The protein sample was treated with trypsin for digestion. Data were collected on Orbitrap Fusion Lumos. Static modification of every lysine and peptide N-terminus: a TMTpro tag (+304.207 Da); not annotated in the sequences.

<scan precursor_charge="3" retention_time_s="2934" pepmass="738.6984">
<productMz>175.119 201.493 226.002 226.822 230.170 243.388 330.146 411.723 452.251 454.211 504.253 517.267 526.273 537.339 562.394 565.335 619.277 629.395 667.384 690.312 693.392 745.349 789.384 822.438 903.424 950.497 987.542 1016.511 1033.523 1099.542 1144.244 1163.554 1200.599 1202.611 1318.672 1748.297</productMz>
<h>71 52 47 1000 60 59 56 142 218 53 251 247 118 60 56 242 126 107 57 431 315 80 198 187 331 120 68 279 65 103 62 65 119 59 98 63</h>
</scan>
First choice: M[+15.9949]IQEQTM[+15.9949]LNVADNSGAR
Match probability: 0.99
Next best: n/a
Monoisotopic mass: 2213.0741 Da | Matched intensity: 59% | Bonds covered: 13 of 16 | Measured neutral mass: 2213.073 Da
Peak identities:
175.119	y1
452.251	b1
504.253	y5
537.339	a2
565.335	b2
619.277	y6
629.395	b3-64
690.312	y7
693.392	b3
789.384	y8
822.438	b4
903.424	y9
950.497	b5
987.542	b6-64
1016.511	y10
1033.523	b6-18
1099.542	y11-64
1163.554	y11
1200.599	y12-64